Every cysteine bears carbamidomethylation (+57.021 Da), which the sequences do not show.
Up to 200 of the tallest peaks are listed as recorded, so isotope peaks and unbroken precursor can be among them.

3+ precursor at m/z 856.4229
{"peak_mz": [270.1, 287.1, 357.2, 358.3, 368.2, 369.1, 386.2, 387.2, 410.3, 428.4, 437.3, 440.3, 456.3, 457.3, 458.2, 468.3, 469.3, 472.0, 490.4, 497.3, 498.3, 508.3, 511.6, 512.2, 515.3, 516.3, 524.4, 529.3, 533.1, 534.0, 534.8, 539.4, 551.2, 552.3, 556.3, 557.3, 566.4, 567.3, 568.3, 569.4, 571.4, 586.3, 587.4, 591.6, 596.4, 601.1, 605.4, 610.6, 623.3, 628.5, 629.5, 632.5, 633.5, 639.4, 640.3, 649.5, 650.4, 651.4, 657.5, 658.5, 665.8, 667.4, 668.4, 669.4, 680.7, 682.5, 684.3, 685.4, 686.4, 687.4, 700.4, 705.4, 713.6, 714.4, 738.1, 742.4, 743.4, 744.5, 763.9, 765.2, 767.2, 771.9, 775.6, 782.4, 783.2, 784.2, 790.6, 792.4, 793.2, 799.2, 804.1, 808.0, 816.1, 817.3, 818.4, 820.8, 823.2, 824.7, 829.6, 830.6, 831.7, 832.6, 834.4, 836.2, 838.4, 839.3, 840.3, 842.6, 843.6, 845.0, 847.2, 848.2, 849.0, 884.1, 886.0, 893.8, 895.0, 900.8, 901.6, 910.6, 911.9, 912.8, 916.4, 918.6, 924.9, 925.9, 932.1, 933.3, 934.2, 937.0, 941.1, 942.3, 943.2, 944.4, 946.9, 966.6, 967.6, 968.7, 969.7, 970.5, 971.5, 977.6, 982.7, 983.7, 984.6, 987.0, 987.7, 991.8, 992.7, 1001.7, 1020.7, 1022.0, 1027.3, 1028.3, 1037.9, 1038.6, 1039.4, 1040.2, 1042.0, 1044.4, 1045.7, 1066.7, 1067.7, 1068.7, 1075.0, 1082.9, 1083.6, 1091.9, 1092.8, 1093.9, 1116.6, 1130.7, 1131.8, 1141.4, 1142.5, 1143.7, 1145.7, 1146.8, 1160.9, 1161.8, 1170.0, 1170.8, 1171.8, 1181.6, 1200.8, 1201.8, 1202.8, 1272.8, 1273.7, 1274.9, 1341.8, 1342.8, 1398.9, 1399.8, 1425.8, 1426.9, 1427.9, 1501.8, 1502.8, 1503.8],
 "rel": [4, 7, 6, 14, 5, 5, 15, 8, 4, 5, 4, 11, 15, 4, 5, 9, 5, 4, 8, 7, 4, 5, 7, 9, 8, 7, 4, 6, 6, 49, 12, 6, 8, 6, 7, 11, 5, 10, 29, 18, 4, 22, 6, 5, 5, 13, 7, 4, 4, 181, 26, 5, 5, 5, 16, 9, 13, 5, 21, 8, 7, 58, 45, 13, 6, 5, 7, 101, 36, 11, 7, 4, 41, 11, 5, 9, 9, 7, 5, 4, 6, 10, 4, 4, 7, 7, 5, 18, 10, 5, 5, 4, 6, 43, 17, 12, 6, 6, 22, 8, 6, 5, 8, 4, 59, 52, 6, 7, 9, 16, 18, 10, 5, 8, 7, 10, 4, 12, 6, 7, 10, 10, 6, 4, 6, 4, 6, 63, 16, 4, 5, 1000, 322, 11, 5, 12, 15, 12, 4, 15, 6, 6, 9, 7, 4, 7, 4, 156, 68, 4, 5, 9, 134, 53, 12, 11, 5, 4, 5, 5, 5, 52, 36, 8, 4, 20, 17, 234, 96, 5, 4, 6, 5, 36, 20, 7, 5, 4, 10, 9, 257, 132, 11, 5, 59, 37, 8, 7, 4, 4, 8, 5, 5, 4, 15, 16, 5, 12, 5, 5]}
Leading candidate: TQGVEAVPTTGTPFDPNIHDAIMR [90%]
Mods: none
Mass error: -0.7 ppm
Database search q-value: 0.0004
Organism: Chlamydomonas reinhardtii
Measured neutral mass: 2566.247 Da
Fragment matches: 534.0 (y9++), 713.6 (y12++), 942.3 (y17++), 628.5 (y17+++), 991.8 (y18++), 1027.3 (y19++), 1091.9 (y20++), 1141.4 (y21++), 1170.0 (y22++), 586.3 (b6), 685.4 (b7), 838.4 (y7-NH3), 568.3 (b6-H2O), 667.4 (b7-H2O), 587.4 (b6 13C), 686.4 (b7 13C)

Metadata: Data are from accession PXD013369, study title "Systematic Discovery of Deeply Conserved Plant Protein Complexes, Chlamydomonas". The sample is from Chlamydomonas reinhardtii. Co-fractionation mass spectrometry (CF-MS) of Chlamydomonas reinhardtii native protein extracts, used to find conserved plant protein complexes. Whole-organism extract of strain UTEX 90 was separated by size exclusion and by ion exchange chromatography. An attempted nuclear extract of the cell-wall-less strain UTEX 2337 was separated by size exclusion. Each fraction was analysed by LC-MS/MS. Sample conditions: run type: fraction series; strain: UTEX 2337 (cell wall-less); material: whole cells; extract: nuclear extract (CelLytic PN kit); method: size exclusion fractionation (BioSep-SEC-s4000), Orbitrap Fusion; fraction: 27. Protease used: trypsin. Fragment tolerance: 0.5 m/z.